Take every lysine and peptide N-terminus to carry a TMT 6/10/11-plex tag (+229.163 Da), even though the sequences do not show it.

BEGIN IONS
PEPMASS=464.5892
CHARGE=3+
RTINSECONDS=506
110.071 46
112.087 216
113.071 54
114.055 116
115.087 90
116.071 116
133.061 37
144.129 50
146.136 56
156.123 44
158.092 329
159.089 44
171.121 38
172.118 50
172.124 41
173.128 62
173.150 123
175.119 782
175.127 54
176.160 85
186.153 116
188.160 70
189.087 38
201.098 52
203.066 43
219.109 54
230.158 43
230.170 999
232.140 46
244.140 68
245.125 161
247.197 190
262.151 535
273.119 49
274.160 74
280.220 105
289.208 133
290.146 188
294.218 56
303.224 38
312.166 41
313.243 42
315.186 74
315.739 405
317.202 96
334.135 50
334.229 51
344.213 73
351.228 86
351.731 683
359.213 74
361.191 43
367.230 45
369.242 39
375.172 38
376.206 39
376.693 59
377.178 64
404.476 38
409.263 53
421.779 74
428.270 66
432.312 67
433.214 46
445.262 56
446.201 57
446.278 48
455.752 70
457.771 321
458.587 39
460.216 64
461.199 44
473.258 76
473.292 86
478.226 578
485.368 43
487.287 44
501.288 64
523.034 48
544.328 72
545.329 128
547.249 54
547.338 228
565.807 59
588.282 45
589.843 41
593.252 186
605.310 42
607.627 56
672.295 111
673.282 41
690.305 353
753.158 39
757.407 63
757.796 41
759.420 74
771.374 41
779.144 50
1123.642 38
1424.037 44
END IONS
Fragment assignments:
ion	m/z
y1 +R	175.119
y2 +S	262.151
y4 +SE	478.226
y5 +N(deam)	593.252
y6 +P	690.305
b1²⁺ +K	294.218
b2²⁺ +D	351.731
b4²⁺ +PN(deam)	457.771
b5²⁺ +S	501.288
b6²⁺ +E	565.807
y1-NH3	158.092
y2-H2O	244.140
y2-NH3	245.125
y4-H2O	460.216
y4-NH3	461.199
y6-H2O	672.295
y6-NH3	673.282
precursor-H2O³⁺	458.587
R-NH3 immonium	112.087
whole tag	230.170
Putative IDs:
1. KDPN(deam)SESR (very strong, 99%)
Chemical formula: C52[13C]8H100N14[15N]2O21; Intensity explained: 50%; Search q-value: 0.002; Neutral mass: 1390.746 Da

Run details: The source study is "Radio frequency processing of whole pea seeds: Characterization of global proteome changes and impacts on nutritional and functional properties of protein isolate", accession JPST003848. Species: Lathyrus oleraceus subsp. oleraceus. The sample: material: seed protein isolate. Peptides were generated by digestion with trypsin. Mass spectrometer Q Exactive, fragmentation HCD.